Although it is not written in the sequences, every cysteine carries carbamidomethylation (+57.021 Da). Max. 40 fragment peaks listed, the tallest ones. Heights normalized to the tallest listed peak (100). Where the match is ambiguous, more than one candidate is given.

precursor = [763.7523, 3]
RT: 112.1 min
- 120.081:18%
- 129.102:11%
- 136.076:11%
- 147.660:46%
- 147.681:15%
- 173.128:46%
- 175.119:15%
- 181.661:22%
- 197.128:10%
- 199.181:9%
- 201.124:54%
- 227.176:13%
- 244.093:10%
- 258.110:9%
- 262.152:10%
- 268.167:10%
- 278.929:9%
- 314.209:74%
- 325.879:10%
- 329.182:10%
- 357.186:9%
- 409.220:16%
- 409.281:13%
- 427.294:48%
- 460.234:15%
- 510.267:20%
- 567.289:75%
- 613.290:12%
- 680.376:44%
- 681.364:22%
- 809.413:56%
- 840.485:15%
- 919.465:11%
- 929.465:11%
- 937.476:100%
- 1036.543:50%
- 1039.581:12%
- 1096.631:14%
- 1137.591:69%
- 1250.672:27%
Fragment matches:
120.081  immonium F
173.128  a2+
175.119  y1+
199.181  int LL-CO
201.124  b2+
227.176  int LL
244.093  int DGA
258.110  int QE
262.152  y2+
314.209  b3+
329.182  int TVQ
409.220  y3+
409.281  b4-H2O+
427.294  b4+
460.234  y8-H2O++
510.267  y4+
567.289  y5+
680.376  y6+
681.364  y12-NH3++
809.413  y7+
840.485  b9+
919.465  y8-H2O+
937.476  y8+
1036.543  y9+
1039.581  b11+
1137.591  y10+
1250.672  y11+
Interpretation: TVLLIGDGAAQLTVQELGTFSR (very strong)
Modified residues: none
Formula: C101H169N27O33
Calculated mass: 2288.2376 Da
Precursor error: -1.1 ppm
Share of listed intensity explained: 82%
Neutral mass: 2288.235 Da
Order not fixed by the main ion series: T1-V2, I5-A9, A10-Q11

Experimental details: The sample was obtained from Mycobacterium tuberculosis H37Rv. The proteins underwent trypsin digestion. Recorded on Orbitrap Eclipse.